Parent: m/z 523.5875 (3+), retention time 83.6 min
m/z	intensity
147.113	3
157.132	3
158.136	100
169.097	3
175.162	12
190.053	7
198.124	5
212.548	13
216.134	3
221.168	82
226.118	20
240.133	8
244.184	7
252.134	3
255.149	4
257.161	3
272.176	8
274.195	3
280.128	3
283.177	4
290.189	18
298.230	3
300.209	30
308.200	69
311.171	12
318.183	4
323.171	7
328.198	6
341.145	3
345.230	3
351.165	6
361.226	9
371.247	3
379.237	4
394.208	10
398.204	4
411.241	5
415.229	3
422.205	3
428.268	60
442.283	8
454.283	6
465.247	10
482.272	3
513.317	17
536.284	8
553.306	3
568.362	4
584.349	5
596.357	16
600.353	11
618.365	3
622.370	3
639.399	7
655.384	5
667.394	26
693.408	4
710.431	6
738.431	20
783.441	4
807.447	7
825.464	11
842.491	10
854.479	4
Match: [+42.0106]-M[+15.9949]NPDQAAQAAQLPR 90%
Mods: acetylation on the N-terminus and oxidation on M1 | Error: -0.4 ppm | Intensity explained: 8% | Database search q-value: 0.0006 | From protein: Uncharacterized protein (CHLRE_01g026600v5, A8HQ77) | Position in protein: 1-14 | Protein's organism: Chlamydomonas reinhardtii
Assigned peaks: b(1) = 190.05; y(2)-NH3 = 255.15; y(4)²⁺ = 257.16; y(2) = 272.18; y(6)²⁺ = 328.20; y(4) = 513.32; y(5) = 584.35; y(6) = 655.38; y(7) = 783.44; y(8) = 854.48

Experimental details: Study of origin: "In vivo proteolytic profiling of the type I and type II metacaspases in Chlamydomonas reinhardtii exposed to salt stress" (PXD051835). The origin of the sample is Chlamydomonas reinhardtii. Proteolytic enzyme: trypsin. Data were collected on Q Exactive HF.